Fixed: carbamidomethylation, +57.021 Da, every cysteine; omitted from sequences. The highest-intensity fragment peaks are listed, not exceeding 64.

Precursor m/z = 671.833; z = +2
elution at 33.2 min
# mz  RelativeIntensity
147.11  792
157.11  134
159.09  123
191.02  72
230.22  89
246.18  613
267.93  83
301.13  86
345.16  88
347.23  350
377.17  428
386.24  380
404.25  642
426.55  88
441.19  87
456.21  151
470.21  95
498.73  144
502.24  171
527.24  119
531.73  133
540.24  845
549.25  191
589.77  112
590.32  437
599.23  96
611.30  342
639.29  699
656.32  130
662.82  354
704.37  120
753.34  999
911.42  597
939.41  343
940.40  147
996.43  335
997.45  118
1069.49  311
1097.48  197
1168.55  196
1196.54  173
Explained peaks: 147.11 (y1), 246.18 (y2), 347.23 (y3), 404.25 (y4), 590.32 (y5), 704.37 (y6), 502.24 (b6), 639.29 (b7), 753.34 (b8), 377.17 (b8++), 939.41 (b9), 470.21 (b9++), 996.43 (b10), 498.73 (b10++), 1097.48 (b11), 549.25 (b11++), 1196.54 (b12), 386.24 (y4-H2O), 911.42 (y8-NH3), 456.21 (y8-NH3++), 1168.55 (y12-H2O), 540.24 (b11-H2O++), 589.77 (b12-H2O++), 611.30 (a7), 1069.49 (a11), 662.82 (prec-H2O++), 301.13 (internal-NW), 345.16 (internal-WGT), 159.09 (W immonium)
Best match: RGGSGSHNWGTVK - near certain
Elemental formula: C56H87N21O18; Matched intensity: 89%; Bond coverage: 7 of 12; From protein: SERPINE1 mRNA-binding protein 1 (SERBP1, Q8NC51); Position in protein: 216-228; Protein's organism: Homo sapiens; Measured neutral mass: 1341.651 Da

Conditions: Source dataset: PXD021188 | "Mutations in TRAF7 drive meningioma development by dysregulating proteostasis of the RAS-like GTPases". Organism(s): Homo sapiens. Sample conditions: material: primary meningeal cells; extract: tryptic digest, total proteome. Digestion was done with trypsin. Source instrument: Q Exactive HF.